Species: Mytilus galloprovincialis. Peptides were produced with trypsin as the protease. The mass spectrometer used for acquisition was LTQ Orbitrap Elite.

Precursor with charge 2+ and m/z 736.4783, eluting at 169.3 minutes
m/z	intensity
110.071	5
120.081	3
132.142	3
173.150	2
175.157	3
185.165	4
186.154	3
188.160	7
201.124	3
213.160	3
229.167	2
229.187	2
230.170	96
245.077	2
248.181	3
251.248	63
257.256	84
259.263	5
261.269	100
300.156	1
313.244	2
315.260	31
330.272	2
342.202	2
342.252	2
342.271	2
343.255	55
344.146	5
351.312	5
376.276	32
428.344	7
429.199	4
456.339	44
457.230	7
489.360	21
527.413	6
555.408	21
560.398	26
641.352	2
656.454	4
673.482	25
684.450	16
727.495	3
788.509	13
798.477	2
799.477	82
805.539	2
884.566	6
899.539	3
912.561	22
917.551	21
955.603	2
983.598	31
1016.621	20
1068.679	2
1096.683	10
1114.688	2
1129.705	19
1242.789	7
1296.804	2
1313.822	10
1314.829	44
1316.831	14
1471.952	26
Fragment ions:
y1 +K[TMT6plex] 376.276
y2 +L 489.360
y3 +A 560.398
y4 +I 673.482
y5 +D 788.509
y6 +E 917.551
y7 +V 1016.621
y8 +L 1129.705
b1 +[TMT6plex]-L 343.255
b2 +L 456.339
b3 +V 555.408
b4 +E 684.450
b5 +D 799.477
b6 +I 912.561
b7 +A 983.598
b8 +L 1096.683
y4-NH3 656.454
y6-H2O 899.539
a1 315.260
a2 428.344
a3 527.413
a6 884.566
a7 955.603
precursor 1471.952
int(LV-CO) 185.165
int(LV) 213.160
int(ED) 245.077
int(DIA) 300.156
int(LVE) 342.202
int(VED) 344.146
int(EDIA) 429.199
int(LVED) 457.230
whole tag 230.170
Plausible peptides: {"[TMT6plex]-LLVEDIALK[TMT6plex]": "very strong, 99%"}
Modifications: a TMT 6/10/11-plex tag on the N-terminus and a TMT 6/10/11-plex tag on K9
Molecular formula: C63[13C]8H124N12[15N]2O18
Monoisotopic mass: 1470.9427 Da
Bonds covered: 8 of 8
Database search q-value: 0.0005
Source protein: Hypoxia up-regulated protein 1 (MGAL_10B092176B, A0A8B6D5X1)
Taxon: Mytilus galloprovincialis
Neutral mass: 1470.942 Da